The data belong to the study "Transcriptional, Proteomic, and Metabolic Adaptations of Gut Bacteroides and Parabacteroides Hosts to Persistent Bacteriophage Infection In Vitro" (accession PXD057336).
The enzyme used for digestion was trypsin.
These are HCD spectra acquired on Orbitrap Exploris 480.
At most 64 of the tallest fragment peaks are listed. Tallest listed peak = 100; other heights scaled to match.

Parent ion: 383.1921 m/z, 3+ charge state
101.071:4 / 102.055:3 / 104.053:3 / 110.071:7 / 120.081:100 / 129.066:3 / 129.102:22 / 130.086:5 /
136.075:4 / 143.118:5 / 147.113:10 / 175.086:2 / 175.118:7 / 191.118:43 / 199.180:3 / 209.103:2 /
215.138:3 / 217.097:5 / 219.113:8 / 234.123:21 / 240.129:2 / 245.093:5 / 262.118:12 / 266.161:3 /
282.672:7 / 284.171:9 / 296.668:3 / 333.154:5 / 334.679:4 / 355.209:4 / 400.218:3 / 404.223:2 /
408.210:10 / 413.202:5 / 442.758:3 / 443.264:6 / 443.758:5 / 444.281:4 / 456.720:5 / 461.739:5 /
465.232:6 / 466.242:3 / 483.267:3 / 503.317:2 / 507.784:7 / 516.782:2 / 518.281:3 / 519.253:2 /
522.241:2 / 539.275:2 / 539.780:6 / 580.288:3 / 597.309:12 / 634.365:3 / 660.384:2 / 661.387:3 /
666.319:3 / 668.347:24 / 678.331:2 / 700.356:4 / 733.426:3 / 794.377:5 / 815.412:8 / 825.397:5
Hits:
1) AFNFANQAHK, probability 99%
Mods: none
Elemental formula: C52H74N16O14
Error: -2.2 ppm
Intensity explained: 69%
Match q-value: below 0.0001
Residues whose order the peaks leave open: A1-F2
Annotated peaks:
ion	m/z
imm. Q	101.071
imm. H	110.071
imm. F	120.081
y1-H2O	129.102
y1-NH3	130.086
y1	147.113
a2	191.118
internal AH	209.103
b2	219.113
internal FN-CO	234.123
internal FN	262.118
y2-H2O	266.161
y2	284.171
b3	333.154
y6^2	334.679
y3	355.209
y7^2	408.210
y8-NH3^2	456.720
y8^2	465.232
y4-NH3	466.242
y4	483.267
y5-NH3	580.288
y5	597.309
y6	668.347
y7	815.412